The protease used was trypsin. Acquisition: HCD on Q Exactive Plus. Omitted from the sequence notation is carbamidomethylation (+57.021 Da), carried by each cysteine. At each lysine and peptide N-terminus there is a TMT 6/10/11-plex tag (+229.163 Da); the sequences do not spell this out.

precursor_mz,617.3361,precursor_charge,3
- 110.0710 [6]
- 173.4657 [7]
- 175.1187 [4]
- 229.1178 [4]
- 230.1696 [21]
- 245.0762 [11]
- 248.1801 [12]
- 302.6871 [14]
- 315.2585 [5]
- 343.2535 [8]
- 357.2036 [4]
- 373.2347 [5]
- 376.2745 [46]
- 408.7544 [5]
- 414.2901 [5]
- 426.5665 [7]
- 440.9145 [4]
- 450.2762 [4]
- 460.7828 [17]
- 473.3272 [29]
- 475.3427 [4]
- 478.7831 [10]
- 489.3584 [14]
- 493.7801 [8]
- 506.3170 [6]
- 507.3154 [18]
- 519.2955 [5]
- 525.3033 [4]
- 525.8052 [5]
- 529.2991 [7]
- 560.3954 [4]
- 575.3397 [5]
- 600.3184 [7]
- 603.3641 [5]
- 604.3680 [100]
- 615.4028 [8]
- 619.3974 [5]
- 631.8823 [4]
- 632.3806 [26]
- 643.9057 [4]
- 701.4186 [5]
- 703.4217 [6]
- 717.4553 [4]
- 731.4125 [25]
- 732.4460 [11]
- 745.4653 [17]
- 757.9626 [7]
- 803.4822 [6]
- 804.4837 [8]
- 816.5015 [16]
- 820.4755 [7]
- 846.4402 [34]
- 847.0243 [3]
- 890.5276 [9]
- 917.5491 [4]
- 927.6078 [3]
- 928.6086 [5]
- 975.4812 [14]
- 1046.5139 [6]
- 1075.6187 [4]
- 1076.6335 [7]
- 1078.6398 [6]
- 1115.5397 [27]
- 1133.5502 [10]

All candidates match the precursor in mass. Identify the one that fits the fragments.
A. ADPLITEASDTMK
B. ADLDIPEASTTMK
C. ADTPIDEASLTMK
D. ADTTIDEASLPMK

ADTTIDEASLPMK, listed as D. Matches (b and y ions) = 2 for A, 2 for B, 2 for C and 11 for D.

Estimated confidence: 99%
Fragment ions: int ID at 229.1178, tag ion at 230.1696, int DE at 245.0762, y3++ at 302.6871, y1+ at 376.2745, y7-H2O++ at 493.7801, y2+ at 507.3154, b4-H2O+ at 600.3184, y3+ at 604.3680, y4+ at 717.4553, b5+ at 731.4125, y5+ at 804.4837, b6+ at 846.4402, b7+ at 975.4812, b8+ at 1046.5139, b9-H2O+ at 1115.5397, b9+ at 1133.5502
Likely co-fragmented peptide: STTIALLER, charge 2, m/z 616.87; its peaks: y1+ at 175.1187, b3+ at 519.2955, b4+ at 632.3806, b5+ at 703.4217, b6+ at 816.5015